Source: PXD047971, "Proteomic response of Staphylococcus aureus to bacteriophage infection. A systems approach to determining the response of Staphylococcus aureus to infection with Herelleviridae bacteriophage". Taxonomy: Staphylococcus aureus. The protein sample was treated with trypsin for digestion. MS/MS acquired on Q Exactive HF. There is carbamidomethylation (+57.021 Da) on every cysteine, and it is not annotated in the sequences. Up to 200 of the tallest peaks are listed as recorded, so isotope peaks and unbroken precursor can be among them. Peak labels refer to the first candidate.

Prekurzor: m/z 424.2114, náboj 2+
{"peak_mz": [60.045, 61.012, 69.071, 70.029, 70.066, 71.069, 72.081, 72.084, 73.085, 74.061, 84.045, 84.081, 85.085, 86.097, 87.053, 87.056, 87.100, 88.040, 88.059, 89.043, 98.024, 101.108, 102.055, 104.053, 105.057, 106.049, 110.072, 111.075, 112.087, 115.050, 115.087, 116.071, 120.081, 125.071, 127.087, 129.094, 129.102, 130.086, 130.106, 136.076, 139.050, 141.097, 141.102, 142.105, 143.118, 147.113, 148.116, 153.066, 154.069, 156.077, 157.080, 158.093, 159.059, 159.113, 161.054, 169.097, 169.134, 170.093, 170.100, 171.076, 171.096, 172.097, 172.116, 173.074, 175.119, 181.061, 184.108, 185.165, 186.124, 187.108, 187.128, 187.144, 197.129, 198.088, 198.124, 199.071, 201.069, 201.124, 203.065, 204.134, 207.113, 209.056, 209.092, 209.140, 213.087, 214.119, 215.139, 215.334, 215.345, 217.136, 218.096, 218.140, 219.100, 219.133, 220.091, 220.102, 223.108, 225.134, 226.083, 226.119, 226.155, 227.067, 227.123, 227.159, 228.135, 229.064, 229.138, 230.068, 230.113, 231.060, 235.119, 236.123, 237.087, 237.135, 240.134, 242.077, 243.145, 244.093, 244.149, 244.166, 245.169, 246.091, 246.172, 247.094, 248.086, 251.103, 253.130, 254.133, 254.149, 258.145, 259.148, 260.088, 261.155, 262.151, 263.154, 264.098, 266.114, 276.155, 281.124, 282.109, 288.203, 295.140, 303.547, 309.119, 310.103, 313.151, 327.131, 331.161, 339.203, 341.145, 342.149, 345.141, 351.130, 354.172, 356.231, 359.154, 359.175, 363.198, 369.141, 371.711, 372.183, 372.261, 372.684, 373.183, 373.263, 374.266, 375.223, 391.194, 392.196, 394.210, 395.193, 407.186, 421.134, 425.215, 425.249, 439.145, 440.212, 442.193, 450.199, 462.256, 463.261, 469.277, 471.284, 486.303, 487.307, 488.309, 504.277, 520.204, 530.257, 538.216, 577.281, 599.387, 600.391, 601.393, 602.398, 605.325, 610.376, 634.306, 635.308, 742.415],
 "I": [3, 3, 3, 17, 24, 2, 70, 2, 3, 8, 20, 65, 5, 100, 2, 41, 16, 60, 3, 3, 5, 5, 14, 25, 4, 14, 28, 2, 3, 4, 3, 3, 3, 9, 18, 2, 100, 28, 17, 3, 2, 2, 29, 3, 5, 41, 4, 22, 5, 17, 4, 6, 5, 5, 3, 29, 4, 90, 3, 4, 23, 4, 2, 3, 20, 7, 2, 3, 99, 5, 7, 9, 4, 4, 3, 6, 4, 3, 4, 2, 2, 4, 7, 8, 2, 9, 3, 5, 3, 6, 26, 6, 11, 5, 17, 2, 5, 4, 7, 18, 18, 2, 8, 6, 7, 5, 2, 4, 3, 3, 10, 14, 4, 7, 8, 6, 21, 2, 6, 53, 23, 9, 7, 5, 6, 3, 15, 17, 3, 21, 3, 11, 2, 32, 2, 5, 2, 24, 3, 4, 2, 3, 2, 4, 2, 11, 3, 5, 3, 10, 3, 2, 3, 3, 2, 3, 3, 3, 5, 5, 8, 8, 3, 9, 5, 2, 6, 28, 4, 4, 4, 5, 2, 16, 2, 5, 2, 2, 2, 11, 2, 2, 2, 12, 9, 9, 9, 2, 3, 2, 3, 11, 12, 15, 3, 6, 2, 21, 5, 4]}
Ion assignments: 147.113 y1, 276.155 y2, 375.223 y3, 462.256 y4, 577.281 y5, 634.306 y6, 214.119 b2, 129.102 y1-18, 130.086 y1-17, 258.145 y2-18, 253.130 b3-18, 369.141 b4-17, 87.056 a1, 186.124 a2, 243.145 a3, 242.077 GDS-18 internal, 260.088 GDS internal, 359.154 VGDS internal, 60.045 imm. S, 72.081 imm. V, 84.045 imm. E-18, 84.081 imm. K-17, 88.040 imm. D, 101.108 imm. K, 102.055 imm. E, 73.085 imm. V M+1, 85.085 imm. K-17 M+1, 88.059 a1 M+1, 89.043 imm. D M+1, 130.106 y1-18 M+1, 148.116 y1 M+1, 187.128 a2 M+1, 244.149 a3 M+1, 259.148 y2-18 M+1, 463.261 y4 M+1, 635.308 y6 M+1
Interpretation: NVGDSVEK
ID confidence: high, 99%
Other contenders: none found
PTMs: none; Backbone bonds with an ion: 6 of 7; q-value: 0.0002; Protein match: Dihydrolipoyllysine-residue succinyltransferase component of 2-oxoglutarate dehydrogenase complex (odhB, Q99U75); Location: 24-31; Measured neutral mass: 846.408 Da; Order not fixed by the main ion series: N1-V2